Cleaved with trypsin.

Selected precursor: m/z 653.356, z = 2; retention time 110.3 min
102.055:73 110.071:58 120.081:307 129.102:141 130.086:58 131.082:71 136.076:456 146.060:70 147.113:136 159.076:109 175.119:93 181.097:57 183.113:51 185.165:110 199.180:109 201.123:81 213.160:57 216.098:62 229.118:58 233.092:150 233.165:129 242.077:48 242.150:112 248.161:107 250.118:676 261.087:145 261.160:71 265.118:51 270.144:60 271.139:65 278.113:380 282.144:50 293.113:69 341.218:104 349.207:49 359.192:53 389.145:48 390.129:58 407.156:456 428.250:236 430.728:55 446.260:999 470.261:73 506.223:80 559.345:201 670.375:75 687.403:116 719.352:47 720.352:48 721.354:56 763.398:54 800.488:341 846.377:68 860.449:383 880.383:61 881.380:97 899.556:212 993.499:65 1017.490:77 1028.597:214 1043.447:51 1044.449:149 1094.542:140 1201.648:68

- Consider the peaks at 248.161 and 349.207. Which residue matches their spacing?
  The step is 101.046; threonine (T) has residue mass 101.048 and matches it.

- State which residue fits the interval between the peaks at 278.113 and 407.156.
  The two peaks differ by 129.043; this matches glutamate (E), residue mass 129.043.

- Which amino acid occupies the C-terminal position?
  Lysine [K].

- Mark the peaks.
  102.055 = imm E, 129.102 = y(1)-H2O, 130.086 = y(1)-NH3, 136.076 = imm Y, 147.113 = y(1), 185.165 = internal VL-CO, 201.123 = internal EV-CO, 213.160 = internal VL, 229.118 = internal EV, 242.150 = internal LQ, 248.161 = y(2), 250.118 = a(2), 261.087 = b(2)-NH3, 265.118 = internal YE-CO, 278.113 = b(2), 293.113 = internal YE, 341.218 = internal VLQ, 349.207 = y(3), 389.145 = b(3)-H2O, 390.129 = b(3)-NH3, 407.156 = b(3), 428.250 = y(4)-H2O, 446.260 = y(4), 470.261 = internal EVLQ, 506.223 = b(4), 559.345 = y(5), 670.375 = y(6)-NH3, 687.403 = y(6), 800.488 = y(7), 860.449 = b(7), 899.556 = y(8), 1028.597 = y(9)

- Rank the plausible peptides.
  NYEVLQIPTTK [99%]

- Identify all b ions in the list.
  b2, b3, b4 and b7.

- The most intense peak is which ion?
  That peak, m/z 446.260, is y(4): the last 4 residues (PTTK), charge 1+.

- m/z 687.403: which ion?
  mz=687.403; ion=y(6); description=the last 6 residues (QIPTTK), charge 1+